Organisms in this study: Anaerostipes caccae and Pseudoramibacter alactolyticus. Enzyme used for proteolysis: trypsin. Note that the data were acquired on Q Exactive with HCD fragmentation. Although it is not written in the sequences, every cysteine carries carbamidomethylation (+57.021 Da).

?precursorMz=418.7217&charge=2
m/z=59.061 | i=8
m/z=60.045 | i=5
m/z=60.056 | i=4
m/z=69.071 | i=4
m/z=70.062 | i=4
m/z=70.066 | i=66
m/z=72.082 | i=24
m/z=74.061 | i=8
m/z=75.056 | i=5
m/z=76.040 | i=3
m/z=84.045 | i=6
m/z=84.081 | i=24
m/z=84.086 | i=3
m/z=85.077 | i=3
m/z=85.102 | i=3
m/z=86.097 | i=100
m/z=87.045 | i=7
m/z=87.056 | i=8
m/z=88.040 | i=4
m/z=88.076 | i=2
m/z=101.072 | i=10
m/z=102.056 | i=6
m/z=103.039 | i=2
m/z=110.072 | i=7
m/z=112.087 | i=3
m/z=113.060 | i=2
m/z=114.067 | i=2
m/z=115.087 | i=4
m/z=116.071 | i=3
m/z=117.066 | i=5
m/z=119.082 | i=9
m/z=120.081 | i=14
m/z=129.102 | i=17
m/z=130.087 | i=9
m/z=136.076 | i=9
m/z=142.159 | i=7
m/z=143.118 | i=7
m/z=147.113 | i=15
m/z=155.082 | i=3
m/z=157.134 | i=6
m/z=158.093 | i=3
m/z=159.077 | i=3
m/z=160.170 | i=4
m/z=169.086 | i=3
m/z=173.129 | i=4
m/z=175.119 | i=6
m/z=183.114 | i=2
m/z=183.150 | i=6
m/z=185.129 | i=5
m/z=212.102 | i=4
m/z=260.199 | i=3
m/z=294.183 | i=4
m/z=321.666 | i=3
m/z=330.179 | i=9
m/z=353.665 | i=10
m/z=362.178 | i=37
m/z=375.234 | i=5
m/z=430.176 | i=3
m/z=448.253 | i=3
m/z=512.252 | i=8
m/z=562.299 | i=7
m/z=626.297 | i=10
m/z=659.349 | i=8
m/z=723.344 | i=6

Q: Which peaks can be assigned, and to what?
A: 147.11 is y1; 294.18 is y2; 512.25 is y4; 626.30 is y5; 723.34 is y6; 362.18 is y6++; 129.10 is y1-H2O; 130.09 is y1-NH3; 448.25 is y4-CH4SO; 562.30 is y5-CH4SO; 659.35 is y6-CH4SO; 330.18 is y6-CH4SO++; 353.67 is y6-NH3++; 183.15 is a2; 212.10 is internal PN; 430.18 is internal PNAM[+15.9949]; 70.07 is imm. P; 84.08 is imm. K-NH3; 86.10 is imm. L/I; 87.06 is imm. N; 120.08 is imm. F

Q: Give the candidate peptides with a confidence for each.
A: LPNAM[+15.9949]FK - 0.98

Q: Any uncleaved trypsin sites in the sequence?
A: Missed sites: 0.

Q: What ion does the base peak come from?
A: Assignment for m/z 86.097: imm. L/I, i.e. the immonium ion of leucine or isoleucine.